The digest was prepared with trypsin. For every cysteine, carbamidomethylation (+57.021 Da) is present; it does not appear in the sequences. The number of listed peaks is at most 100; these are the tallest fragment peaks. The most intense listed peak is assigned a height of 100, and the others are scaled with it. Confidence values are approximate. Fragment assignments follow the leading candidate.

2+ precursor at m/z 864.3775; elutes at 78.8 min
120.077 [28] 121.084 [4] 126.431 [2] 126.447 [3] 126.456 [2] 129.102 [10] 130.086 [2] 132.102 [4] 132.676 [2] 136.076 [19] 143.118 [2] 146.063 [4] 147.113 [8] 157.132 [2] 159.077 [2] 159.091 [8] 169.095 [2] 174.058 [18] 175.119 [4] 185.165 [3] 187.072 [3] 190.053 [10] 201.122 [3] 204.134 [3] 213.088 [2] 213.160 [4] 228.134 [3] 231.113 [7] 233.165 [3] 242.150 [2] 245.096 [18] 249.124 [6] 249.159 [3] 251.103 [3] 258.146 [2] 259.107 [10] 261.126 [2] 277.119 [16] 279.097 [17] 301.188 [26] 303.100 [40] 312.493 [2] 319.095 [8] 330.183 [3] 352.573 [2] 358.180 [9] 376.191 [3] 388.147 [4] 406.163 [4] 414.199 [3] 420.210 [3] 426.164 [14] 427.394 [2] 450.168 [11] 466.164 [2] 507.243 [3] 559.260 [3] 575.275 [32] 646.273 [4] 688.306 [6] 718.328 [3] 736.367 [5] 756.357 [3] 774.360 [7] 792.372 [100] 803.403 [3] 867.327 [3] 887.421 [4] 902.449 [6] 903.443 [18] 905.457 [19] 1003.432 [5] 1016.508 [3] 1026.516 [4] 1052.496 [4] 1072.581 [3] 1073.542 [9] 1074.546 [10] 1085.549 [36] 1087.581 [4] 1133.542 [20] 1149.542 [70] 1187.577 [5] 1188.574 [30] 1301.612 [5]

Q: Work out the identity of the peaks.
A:
147.113,y1
420.210,y4
507.243,y5
792.372,y8
905.457,y9
1052.496,y10
1149.542,y11
575.275,y11++
174.058,b1
303.100,b2
450.168,b3
129.102,y1-H2O
130.086,y1-NH3
774.360,y8-H2O
1085.549,y11-CH4SO
146.063,a1
358.180,int PM(+15.99)I
388.147,int EFE-H2O
406.163,int EFE

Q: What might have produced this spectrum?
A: (+42.01)-MEFEPM(+15.99)IPTSSTGDK
Certainty: 0.99
Alternatives: n/a
Probable co-eluting peptide: YDFLDGLTIEEEPGK (2+), giving y2 204.134, b2 279.097, y3 301.188, b3 426.164, y8 902.449, y11 1187.577